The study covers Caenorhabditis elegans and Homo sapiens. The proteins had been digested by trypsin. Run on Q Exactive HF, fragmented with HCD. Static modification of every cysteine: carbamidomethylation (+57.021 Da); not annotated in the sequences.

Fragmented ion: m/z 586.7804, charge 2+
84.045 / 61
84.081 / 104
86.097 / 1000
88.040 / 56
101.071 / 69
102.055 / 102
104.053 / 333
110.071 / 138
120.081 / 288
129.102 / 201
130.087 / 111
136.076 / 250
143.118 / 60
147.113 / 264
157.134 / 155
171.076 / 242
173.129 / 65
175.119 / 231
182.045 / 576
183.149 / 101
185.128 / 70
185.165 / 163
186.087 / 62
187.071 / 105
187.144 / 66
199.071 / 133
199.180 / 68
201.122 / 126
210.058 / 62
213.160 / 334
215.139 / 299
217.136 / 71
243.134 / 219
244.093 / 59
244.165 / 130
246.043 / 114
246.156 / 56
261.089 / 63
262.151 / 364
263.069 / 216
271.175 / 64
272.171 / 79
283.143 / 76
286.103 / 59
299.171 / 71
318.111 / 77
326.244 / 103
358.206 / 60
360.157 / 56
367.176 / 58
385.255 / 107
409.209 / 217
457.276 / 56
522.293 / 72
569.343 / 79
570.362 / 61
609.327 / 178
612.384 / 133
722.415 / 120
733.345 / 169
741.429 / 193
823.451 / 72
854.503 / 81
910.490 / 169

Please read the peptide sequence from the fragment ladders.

Precursor: m/z 586.7804; charge: 2+; neutral mass: 1171.546 Da.

y series (read from the C-terminus; start 19.018, water plus a proton):
y1 147.113: +128.095 = K
y3 409.209: +262.096 = a gap that fits D + F, or M + M (order open)
y4 522.293: +113.084 = L/I
y5 609.327: +87.034 = S
y6 722.415: +113.088 = L/I
y7 823.451: +101.036 = T
y8 910.490: +87.039 = S
Gap between the last y ion and the whole peptide (MH+): 262.06 = a gap that fits D + M(+15.99), or M + M (order open)

Result: (262.06 Da)STLSL(262.096 Da)K, incomplete where a mass is shown. L is written for L/I.

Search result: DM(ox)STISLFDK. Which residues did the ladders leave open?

Gap 262.06 -> DM(ox) (262.062)
Gap 262.096 -> FD (262.095)
Peptide mass: 1171.543 Da (calculated).

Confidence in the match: confident
Fragment matches:
84.081  immonium K-NH3
86.097  immonium L/I
88.040  a1
104.053  immonium M
120.081  immonium F
129.102  y1-H2O
130.087  y1-NH3
147.113  y1
199.071  b2-CH4SO
263.069  b2
286.103  b3-CH4SO
409.209  y3
522.293  y4
609.327  y5
722.415  y6
823.451  y7
910.490  y8